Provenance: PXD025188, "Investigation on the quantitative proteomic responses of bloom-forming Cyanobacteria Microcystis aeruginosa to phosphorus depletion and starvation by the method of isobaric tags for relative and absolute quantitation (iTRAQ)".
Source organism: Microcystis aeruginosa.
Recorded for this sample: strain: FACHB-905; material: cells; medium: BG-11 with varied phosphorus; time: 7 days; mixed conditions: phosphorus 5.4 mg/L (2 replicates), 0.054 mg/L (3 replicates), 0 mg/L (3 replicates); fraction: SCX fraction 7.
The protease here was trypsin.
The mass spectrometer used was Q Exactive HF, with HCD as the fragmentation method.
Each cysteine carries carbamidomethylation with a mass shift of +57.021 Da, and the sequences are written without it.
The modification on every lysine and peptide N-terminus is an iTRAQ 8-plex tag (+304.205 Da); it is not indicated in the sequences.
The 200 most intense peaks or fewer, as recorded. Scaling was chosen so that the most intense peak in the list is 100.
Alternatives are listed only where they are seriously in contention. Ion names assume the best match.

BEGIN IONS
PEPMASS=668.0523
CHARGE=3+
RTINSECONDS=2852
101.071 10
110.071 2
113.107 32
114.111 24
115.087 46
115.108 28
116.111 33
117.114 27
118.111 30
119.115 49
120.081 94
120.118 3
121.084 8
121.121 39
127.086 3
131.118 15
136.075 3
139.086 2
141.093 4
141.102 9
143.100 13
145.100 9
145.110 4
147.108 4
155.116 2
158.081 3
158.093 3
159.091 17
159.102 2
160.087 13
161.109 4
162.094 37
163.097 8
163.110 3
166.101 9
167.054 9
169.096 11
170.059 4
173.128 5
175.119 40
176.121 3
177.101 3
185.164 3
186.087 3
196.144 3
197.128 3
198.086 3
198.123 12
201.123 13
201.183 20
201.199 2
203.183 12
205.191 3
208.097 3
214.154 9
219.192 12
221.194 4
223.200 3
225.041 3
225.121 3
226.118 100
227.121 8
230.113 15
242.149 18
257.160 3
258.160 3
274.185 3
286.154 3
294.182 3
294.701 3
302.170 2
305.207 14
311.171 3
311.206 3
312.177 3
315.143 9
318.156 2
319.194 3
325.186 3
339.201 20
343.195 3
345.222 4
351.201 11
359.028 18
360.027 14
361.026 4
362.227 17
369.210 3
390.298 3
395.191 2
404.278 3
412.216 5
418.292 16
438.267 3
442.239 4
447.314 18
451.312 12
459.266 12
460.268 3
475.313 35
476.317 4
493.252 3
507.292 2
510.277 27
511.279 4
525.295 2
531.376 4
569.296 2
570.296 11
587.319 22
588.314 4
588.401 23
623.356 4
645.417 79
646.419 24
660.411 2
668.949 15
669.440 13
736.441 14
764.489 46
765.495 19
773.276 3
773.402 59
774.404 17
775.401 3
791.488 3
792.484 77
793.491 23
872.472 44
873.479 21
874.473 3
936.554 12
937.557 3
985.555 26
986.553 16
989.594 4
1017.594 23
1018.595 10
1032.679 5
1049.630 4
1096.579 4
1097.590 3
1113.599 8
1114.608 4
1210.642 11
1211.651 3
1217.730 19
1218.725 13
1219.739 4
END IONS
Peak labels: 101.071: imm. Q, 113.107: tag reporter, 114.111: tag reporter, 115.108: tag reporter, 116.111: tag reporter, 117.114: tag reporter, 118.111: tag reporter, 119.115: tag reporter, 120.118: tag reporter, 121.121: tag reporter, 158.093: y1-NH3, 159.091: imm. W, 175.119: y1, 176.121: y1 isotope, 186.087: int. NA, 198.123: int. PQ-CO, 214.154: int. QI-CO, 226.118: int. PQ, 227.121: int. PQ isotope, 242.149: int. QI, 257.160: y2-NH3, 274.185: y2, 286.154: int. VW, 305.207: intact tag, 315.143: int. WQ, 339.201: int. PQI, 345.222: y3, 362.227: b1, 438.267: int. PQIV, 442.239: y4-NH3, 447.314: a2, 459.266: y4, 460.268: y4 isotope, 475.313: b2, 476.317: b2 isotope, 570.296: y5-NH3, 587.319: y5, 588.401: b3, 645.417: b4, 646.419: b4 isotope, 764.489: a5, 765.495: a5 isotope, 773.402: y6, 774.404: y6 isotope, 775.401: y6 2nd isotope, 792.484: b5, 793.491: b5 isotope, 872.472: y7, 873.479: y7 isotope, 985.555: y8, 986.553: y8 isotope, 989.594: a7, 1017.594: b7, 1018.595: b7 isotope, 1096.579: y9-NH3, 1097.590: y9-NH3 isotope, 1113.599: y9, 1114.608: y9 isotope, 1210.642: y10, 1211.651: y10 isotope
Possible identities:
1. GILGFPQIVWQNAVR: 99%
Molecular formula: C87[13C]7H148N25[15N]O22
Precursor mass error: -5.8 ppm
Bond coverage: 14 of 14
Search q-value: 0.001
Organism: Microcystis aeruginosa
Observed mass: 2001.135 Da